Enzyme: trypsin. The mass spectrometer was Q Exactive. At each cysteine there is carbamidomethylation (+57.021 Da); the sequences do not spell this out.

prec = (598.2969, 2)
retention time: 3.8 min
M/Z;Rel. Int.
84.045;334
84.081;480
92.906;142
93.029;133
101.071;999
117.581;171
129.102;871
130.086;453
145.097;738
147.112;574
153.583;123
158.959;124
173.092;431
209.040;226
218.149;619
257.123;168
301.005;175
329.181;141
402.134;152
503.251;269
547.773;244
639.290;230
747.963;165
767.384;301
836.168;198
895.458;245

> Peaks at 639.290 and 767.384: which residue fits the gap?
The match is lysine (K): gap 128.094, residue mass 128.095.

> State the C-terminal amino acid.
Lysine, written K.

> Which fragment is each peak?
84.05,imm. E-H2O
84.08,imm. K-NH3
101.07,imm. Q
129.10,y_1-H2O
130.09,y_1-NH3
145.10,a_2
147.11,y_1
173.09,b_2
218.15,y_2
257.12,int QQ
329.18,y_3-H2O
503.25,y_8-H2O²⁺
547.77,y_9²⁺
639.29,y_5
767.38,y_6
895.46,y_7

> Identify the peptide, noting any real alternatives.
TAQQKYEEAK (confidence 0.99)

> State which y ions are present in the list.
y1, y2, y5, y6, y7 and y9.

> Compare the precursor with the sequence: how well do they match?
Calculation gives m/z 598.3013, hence an error of -7.4 ppm.

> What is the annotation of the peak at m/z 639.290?
m/z 639.290 is y_5: the last 5 residues (YEEAK), charge 1+.

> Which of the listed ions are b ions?
b2.